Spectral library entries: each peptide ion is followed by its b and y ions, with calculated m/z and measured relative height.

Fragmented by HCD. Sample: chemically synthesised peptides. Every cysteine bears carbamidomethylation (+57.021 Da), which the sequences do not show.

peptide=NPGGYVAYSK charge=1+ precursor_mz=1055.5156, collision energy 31
> 234.1448 = 20 (y2)
> 397.2082 = 30 (y3)
> 468.2453 = 100 (y4)
> 489.2092 = 51 (b5)
> 567.3137 = 41 (y5)
> 588.2776 = 66 (b6)
> 659.3148 = 69 (b7)
> 844.4199 = 63 (y8)
> 941.4727 = 93 (y9)

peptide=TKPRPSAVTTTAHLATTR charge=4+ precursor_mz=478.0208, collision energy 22
> 230.1499 = 8 (b2)
> 448.2514 = 4 (y4)
> 450.2492 = 4 (b13 3+)
> 487.9439 = 2 (b14 3+)
> 560.6444 = 100 (y16 3+)

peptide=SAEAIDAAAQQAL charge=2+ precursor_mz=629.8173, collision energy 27
> 132.1019 = 36 (y1)
> 159.0764 = 38 (b2)
> 203.1390 = 42 (y2)
> 288.1190 = 50 (b3)
> 331.1976 = 27 (y3)
> 359.1561 = 100 (b4)
> 459.2562 = 13 (y4)
> 472.2402 = 47 (b5)
> 530.2933 = 10 (y5)
> 587.2672 = 14 (b6)
> 601.3304 = 15 (y6)
> 658.3043 = 19 (b7)
> 672.3675 = 5 (y7)
> 729.3414 = 33 (b8)
> 787.3945 = 12 (y8)
> 800.3785 = 17 (b9)
> 900.4785 = 5 (y9)
> 928.4371 = 9 (b10)
> 971.5156 = 2 (y10)
> 1056.4956 = 11 (b11)
> 1127.5327 = 9 (b12)

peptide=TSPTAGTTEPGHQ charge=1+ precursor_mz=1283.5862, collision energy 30
> 147.0764 = 2 (y1)
> 284.1353 = 23 (y2)
> 341.1568 = 4 (y3)
> 438.2096 = 100 (y4)
> 458.2245 = 2 (b5)
> 515.2460 = 3 (b6)
> 567.2521 = 9 (y5)
> 668.2998 = 6 (y6)
> 769.3475 = 4 (y7)
> 826.3690 = 11 (y8)
> 846.3840 = 5 (b9)
> 897.4061 = 5 (y9)
> 1095.5065 = 20 (y11)
> 1137.5171 = 11 (b12)

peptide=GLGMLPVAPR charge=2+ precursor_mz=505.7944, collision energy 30
> 171.1128 = 6 (b2)
> 228.1343 = 14 (b3)
> 270.1686 = 11 (y5 2+)
> 272.1717 = 3 (y2)
> 326.7107 = 3 (y6 2+)
> 343.2088 = 3 (y3)
> 359.1747 = 10 (b4)
> 442.2773 = 2 (y4)
> 472.2588 = 4 (b5)
> 539.3300 = 100 (y5)
> 652.4141 = 24 (y6)
> 783.4545 = 4 (y7)
> 840.4760 = 28 (y8)

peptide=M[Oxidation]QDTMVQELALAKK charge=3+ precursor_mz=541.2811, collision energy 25
> 147.1128 = 26 (y1)
> 275.2078 = 9 (y2)
> 276.1013 = 19 (b2)
> 322.2287 = 12 (y6 2+)
> 346.2449 = 14 (y3)
> 386.7500 = 9 (y7 2+)
> 391.1282 = 6 (b3)
> 450.7793 = 21 (y8 2+)
> 459.3289 = 27 (y4)
> 492.1759 = 12 (b4)
> 500.3135 = 31 (y9 2+)
> 530.3661 = 64 (y5)
> 565.8337 = 16 (y10 2+)
> 616.3575 = 51 (y11 2+)
> 623.2164 = 56 (b5)
> 643.4501 = 40 (y6)
> 673.8710 = 100 (y12 2+)
> 722.2848 = 32 (b6)
> 737.9003 = 22 (y13 2+)
> 772.4927 = 56 (y7)
> 850.3433 = 11 (b7)
> 900.5513 = 27 (y8)
> 979.3859 = 19 (b8)
> 999.6197 = 4 (y9)
> 1163.5071 = 4 (b10)

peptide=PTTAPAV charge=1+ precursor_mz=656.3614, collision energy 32
> 189.1234 = 3 (y2)
> 199.1077 = 11 (b2)
> 286.1761 = 100 (y3)
> 300.1554 = 25 (b3)
> 357.2133 = 15 (y4)
> 371.1925 = 36 (b4)
> 458.2609 = 2 (y5)
> 468.2453 = 2 (b5)
> 539.2824 = 5 (b6)

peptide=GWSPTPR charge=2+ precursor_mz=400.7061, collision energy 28
> 175.1190 = 3 (y1)
> 235.6397 = 13 (y4 2+)
> 244.1080 = 38 (b2)
> 272.1717 = 7 (y2)
> 279.1557 = 6 (y5 2+)
> 331.1401 = 5 (b3)
> 373.2194 = 6 (y3)
> 470.2722 = 53 (y4)
> 557.3042 = 100 (y5)

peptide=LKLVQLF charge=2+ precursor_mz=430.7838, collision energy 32
> 166.0863 = 100 (y1)
> 242.1863 = 19 (b2)
> 279.1703 = 21 (y2)
> 291.7023 = 5 (b5 2+)
> 355.2704 = 16 (b3)
> 454.3388 = 9 (b4)
> 582.3973 = 25 (b5)
> 695.4814 = 10 (b6)
> 747.4763 = 7 (y6)

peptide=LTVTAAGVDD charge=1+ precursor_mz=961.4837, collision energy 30
> 215.1390 = 78 (b2)
> 249.0717 = 100 (y2)
> 405.1616 = 33 (y4)
> 415.2551 = 51 (b4)
> 476.1987 = 76 (y5)
> 486.2922 = 67 (b5)
> 547.2358 = 53 (y6)
> 557.3293 = 51 (b6)
> 614.3508 = 100 (b7)
> 713.4192 = 36 (b8)

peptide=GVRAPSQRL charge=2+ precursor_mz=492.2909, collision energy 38
> 132.1019 = 11 (y1)
> 157.0972 = 39 (b2)
> 313.1983 = 50 (b3)
> 384.2354 = 22 (b4)
> 426.7436 = 22 (b8 2+)
> 481.2881 = 11 (b5)
> 503.2936 = 11 (y4)
> 568.3202 = 39 (b6)
> 600.3464 = 100 (y5)
> 671.3835 = 83 (y6)
> 696.3787 = 44 (b7)

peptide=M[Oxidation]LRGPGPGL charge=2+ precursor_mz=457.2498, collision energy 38
> 132.1019 = 17 (y1)
> 189.1234 = 3 (y2)
> 261.1267 = 1 (b2)
> 286.1761 = 29 (y3)
> 314.6654 = 3 (b6 2+)
> 343.1976 = 3 (y4)
> 363.1918 = 1 (b7 2+)
> 417.2278 = 8 (b3)
> 440.2504 = 4 (y5)
> 474.2493 = 12 (b4)
> 497.2718 = 3 (y6)
> 571.3021 = 2 (b5)
> 628.3235 = 100 (b6)
> 653.3729 = 18 (y7)
> 766.4570 = 6 (y8)
> 782.3978 = 10 (b8)

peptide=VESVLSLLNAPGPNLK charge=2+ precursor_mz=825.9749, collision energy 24
> 147.1128 = 6 (y1)
> 229.1183 = 14 (b2)
> 260.1969 = 4 (y2)
> 316.1503 = 15 (b3)
> 415.2187 = 14 (b4)
> 471.2926 = 7 (y4)
> 528.3140 = 13 (y5)
> 615.3348 = 6 (b6)
> 618.8691 = 4 (y12 2+)
> 625.3668 = 100 (y6)
> 668.4034 = 2 (y13 2+)
> 696.4039 = 34 (y7)
> 711.9194 = 2 (y14 2+)
> 728.4189 = 8 (b7)
> 810.4468 = 65 (y8)
> 841.5029 = 9 (b8)
> 923.5309 = 73 (y9)
> 955.5459 = 5 (b9)
> 1026.5830 = 28 (b10)
> 1036.6150 = 31 (y10)
> 1123.6470 = 78 (y11)
> 1180.6572 = 2 (b12)
> 1236.7311 = 40 (y12)
> 1335.7994 = 4 (y13)
> 1422.8315 = 9 (y14)